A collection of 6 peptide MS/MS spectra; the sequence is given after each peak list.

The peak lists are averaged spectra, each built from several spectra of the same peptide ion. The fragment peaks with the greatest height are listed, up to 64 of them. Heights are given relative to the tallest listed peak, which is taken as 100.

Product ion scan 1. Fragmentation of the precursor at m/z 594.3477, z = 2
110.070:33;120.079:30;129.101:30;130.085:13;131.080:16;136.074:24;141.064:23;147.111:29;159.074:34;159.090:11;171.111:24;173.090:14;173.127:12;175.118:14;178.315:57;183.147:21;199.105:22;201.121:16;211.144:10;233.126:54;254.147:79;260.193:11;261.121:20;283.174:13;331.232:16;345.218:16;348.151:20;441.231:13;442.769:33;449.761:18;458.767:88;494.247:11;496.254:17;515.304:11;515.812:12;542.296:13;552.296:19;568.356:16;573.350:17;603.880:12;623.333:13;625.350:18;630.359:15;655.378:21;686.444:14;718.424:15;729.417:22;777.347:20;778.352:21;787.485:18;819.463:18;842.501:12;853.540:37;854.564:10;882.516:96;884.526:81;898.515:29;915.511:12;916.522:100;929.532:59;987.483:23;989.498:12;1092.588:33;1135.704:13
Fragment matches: y1 +K = 147.111, y2 +L = 260.193, y3 +A = 331.232, y5 +EL = 573.350, y6 +I = 686.444, y7 +T = 787.485, y8 +P(diox) = 916.522, y8++ = 458.767, y9++ +L = 515.304, b2 +AS = 159.074, y1-H2O = 129.101, y1-NH3 = 130.085, y8-H2O = 898.515, y8-H2O++ = 449.761, b2-H2O = 141.064, b3-H2O = 254.147, a2 = 131.080, y9++ M+1 = 515.812
Best candidate: ASLP(diox)TIELALK 0.99

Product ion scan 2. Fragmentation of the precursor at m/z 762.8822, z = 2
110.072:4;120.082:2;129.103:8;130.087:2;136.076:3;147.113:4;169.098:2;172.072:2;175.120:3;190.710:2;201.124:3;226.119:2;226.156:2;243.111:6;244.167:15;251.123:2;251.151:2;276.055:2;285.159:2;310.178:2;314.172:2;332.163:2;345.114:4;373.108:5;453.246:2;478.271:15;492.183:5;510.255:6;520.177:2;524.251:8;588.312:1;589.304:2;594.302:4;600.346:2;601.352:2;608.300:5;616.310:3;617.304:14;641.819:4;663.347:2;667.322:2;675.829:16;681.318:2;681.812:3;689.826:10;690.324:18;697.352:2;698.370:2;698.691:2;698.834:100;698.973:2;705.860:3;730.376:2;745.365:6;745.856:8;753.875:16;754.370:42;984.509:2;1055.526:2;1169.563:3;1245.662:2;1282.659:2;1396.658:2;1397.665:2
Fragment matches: y9 = 984.509, y10 +A = 1055.526, y11 +N = 1169.563, y12 +L = 1282.659, y12++ = 641.819, y14++ +GA = 705.860, b2 +NG = 172.072, b3 +A = 243.111, y14-NH3++ = 697.352, b6-NH3 = 524.251, b7-H2O = 594.302, precursor-H2O++ = 753.875, precursor-NH3++ = 754.370, int. VGQ = 285.159, int. PAY = 332.163, imm Y = 136.076
Best candidate: NGALNAAIVGQPAYK plus a potassium ion in place of a proton (+37.956 Da), site not determined 0.90

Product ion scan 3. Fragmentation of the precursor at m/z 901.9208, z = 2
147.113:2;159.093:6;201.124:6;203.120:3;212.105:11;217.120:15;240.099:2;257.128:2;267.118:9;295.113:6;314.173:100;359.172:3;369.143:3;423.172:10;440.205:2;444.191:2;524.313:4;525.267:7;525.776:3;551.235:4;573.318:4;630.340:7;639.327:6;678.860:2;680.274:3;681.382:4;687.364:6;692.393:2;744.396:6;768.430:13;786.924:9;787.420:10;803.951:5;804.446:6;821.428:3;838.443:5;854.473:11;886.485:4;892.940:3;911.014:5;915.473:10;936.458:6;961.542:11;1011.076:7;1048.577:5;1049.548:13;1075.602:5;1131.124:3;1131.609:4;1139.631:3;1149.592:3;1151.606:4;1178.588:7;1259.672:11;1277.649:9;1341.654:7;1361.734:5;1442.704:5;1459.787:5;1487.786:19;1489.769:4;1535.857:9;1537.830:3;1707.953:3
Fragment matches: y6 = 692.393, y7 +E = 821.428, y8 +D = 936.458, y9 +L = 1049.548, y9++ = 525.267, y10 +E = 1178.588, y11 +Y = 1341.654, y12 +T = 1442.704, b4-H2O = 444.191, imm W = 159.093, y9++ M+1 = 525.776
Best candidate: SSWTYELDENGFAKR 0.90

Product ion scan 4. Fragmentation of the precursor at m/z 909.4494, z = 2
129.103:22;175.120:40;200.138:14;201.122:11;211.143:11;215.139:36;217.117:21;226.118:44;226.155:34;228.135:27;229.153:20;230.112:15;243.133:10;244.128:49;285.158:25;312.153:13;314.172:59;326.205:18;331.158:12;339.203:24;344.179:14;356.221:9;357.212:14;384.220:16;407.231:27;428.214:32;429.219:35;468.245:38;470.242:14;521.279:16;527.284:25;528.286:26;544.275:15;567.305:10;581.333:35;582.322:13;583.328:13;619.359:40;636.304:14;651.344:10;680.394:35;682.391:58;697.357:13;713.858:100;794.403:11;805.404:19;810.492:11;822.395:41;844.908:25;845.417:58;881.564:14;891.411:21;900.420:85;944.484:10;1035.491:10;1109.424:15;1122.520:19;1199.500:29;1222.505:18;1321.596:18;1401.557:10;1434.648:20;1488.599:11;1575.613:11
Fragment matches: y9 = 1109.424, y10 +I = 1222.505, y11 +V = 1321.596, y12 +I = 1434.648, b2 +NL = 228.135, b3 +G = 285.158, b4 +V = 384.220, y1-H2O = 129.103, a2 = 200.138, a4 = 356.221, precursor-H2O++ = 900.420
Best candidate: NLGVIVIDEEHDSSYK 0.90

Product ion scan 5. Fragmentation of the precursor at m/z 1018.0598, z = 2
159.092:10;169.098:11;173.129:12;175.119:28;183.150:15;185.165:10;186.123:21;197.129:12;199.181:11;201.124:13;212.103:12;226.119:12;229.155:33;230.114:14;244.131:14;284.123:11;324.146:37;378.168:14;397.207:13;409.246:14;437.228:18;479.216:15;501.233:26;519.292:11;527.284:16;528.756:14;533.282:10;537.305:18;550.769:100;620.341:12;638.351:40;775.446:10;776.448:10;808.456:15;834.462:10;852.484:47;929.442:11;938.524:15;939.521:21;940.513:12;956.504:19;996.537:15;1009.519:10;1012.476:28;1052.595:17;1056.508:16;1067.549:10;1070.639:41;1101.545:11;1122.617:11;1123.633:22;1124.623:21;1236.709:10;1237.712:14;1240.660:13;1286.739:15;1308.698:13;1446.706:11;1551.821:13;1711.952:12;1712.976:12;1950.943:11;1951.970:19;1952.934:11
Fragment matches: y1 +R = 175.119, y4 +PNF = 533.282, y9 = 1070.639, y15 = 1711.952, b2 +WH = 324.146, b3 +L = 437.228, imm W = 159.092, y15 M+1 = 1712.976
Best candidate: WHLQALTDPLTLLPNFR 0.90

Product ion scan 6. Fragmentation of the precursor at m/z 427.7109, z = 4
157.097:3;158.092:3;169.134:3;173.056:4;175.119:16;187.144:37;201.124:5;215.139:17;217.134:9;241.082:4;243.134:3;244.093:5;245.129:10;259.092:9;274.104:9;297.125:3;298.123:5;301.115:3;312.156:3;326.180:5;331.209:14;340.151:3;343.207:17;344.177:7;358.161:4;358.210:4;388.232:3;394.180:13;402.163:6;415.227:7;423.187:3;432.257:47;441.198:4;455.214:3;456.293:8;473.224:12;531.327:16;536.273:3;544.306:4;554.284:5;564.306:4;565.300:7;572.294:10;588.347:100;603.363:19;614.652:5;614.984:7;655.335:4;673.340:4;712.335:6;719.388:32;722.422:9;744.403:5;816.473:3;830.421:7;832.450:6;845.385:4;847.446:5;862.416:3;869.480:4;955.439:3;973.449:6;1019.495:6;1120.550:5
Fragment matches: y1 +R = 175.119, y3 +GV = 331.209, y4 +T = 432.257, y5 +V = 531.327, y6 +G = 588.347, b2 +TL = 215.139, b4 +EE = 473.224, b5 +V = 572.294, b6 +T = 673.340, b8 +GD = 845.385, b9 +Q = 973.449, y1-NH3 = 158.092, y4-NH3 = 415.227, b4-H2O = 455.214, b5-H2O = 554.284, b6-H2O = 655.335, b9-H2O = 955.439, a2 = 187.144, a5 = 544.306, int. GV = 157.097, int. GD = 173.056, int. VT = 201.124, int. EE-H2O = 241.082, int. LE = 243.134, int. DQ = 244.093, int. EE = 259.092, int. TGD = 274.104, int. GDQ = 301.115, int. EEV-H2O = 340.151, int. EEV = 358.161, int. TGDQ = 402.163
Best candidate: TLEEVTGDQM(ox)GVTGVR 0.99

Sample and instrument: Sampled organism(s): Escherichia coli. Fragmentation was done with HCD.